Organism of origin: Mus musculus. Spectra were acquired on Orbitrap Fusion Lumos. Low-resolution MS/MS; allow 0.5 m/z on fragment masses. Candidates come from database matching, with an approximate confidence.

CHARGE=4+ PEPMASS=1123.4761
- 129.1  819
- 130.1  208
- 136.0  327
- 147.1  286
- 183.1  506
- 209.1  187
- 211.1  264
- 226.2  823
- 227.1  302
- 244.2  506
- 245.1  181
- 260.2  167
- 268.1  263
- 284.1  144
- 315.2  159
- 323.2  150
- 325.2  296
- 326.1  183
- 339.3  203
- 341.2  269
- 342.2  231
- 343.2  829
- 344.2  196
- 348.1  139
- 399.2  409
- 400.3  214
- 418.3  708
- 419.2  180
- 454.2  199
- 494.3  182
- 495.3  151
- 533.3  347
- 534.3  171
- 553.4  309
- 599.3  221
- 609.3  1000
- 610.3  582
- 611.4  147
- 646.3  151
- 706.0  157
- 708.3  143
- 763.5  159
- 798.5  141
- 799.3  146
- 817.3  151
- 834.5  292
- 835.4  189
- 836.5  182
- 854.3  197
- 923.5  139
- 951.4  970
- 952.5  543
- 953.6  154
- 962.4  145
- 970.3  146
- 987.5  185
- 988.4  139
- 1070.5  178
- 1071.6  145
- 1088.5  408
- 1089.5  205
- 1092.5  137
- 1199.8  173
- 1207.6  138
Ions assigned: none made
Top candidate: unassigned
Precursor neutral mass: 4489.875 Da